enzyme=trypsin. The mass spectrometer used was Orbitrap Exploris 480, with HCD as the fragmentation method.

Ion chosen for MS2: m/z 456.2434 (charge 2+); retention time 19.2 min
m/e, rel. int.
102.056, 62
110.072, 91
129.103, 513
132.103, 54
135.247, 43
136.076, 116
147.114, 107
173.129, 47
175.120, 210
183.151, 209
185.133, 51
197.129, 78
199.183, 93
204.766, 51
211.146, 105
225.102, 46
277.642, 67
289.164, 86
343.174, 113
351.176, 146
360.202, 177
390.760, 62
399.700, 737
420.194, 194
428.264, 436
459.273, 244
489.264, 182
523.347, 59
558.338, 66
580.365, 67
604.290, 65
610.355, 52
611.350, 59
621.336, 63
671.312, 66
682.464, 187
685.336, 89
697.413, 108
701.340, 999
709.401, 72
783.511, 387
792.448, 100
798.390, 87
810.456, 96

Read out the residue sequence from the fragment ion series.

Charge 2+ and m/z 456.2434 put the neutral mass of the precursor at 910.472 Da.

The y series goes from the C-terminus, and its starting value is water plus a proton (19.018):
y1 175.120: +156.102 = R
y3 489.264: +314.144 = a mass that would fit Q + W
y4 604.290: +115.026 = D
y5 701.340: +97.050 = P
y6 798.390: +97.050 = P
Subtracting the last y ion from MH+: 113.09 = L/I

Putting the steps together: LPPD{314.144}R. This is not a full sequence. L = Leu or Ile.

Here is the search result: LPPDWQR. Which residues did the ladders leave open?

Gap 314.144 -> WQ (314.138)
Total: 910.466 Da calculated, 910.472 Da from the precursor.

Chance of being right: 0.98
Fragment matches: 175.120 y1; 183.151 a2; 211.146 b2; 351.176 y5++; 399.700 y6++; 489.264 y3; 604.290 y4; 701.340 y5; 798.390 y6